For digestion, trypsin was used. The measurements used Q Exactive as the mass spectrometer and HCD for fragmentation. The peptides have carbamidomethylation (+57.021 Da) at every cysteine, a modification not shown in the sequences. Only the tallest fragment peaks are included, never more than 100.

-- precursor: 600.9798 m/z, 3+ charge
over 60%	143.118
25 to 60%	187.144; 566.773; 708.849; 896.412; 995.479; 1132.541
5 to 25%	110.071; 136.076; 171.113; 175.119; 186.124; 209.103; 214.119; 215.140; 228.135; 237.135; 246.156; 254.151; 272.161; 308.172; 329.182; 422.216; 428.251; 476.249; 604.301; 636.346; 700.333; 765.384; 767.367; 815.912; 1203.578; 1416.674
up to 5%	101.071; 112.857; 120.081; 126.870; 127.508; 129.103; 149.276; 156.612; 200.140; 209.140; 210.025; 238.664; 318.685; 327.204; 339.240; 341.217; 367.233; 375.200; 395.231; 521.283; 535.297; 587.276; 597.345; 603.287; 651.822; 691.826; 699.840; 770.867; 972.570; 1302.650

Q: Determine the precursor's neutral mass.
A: 1799.918 Da = 3 × (m/z − 1.00728).

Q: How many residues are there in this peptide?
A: It has 16 residues.

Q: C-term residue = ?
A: It is arginine (R).

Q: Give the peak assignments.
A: 175.119 is y1 | 246.156 is y2 | 375.200 is y3 | 476.249 is y4 | 604.301 is y5 | 767.367 is y6 | 896.412 is y7 | 995.479 is y8 | 1132.541 is y9 | 566.773 is y9(2+) | 1203.578 is y10 | 1302.650 is y11 | 651.822 is y11(2+) | 1416.674 is y12 | 708.849 is y12(2+) | 765.384 is y13(2+) | 815.912 is y14(2+) | 171.113 is b2 | 272.161 is b3 | 587.276 is y5-NH3 | 699.840 is y12-H2O(2+) | 700.333 is y12-NH3(2+) | 254.151 is b3-H2O | 367.233 is b4-H2O | 143.118 is a2 | 186.124 is internal NV-CO | 187.144 is internal IT-CO | 200.140 is internal IN-CO | 209.103 is internal AH | 209.140 is internal HV-CO | 214.119 is internal NV | 215.140 is internal IT | 228.135 is internal IN | 237.135 is internal HV | 308.172 is internal VAH | 327.204 is internal INV | 329.182 is internal TIN | 422.216 is internal NVAH | 428.251 is internal TINV | 101.071 is immonium Q | 110.071 is immonium H | 136.076 is immonium Y

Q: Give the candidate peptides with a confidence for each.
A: GITINVAHVEYQTEAR (99%)

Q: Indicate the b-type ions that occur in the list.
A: b2 and b3.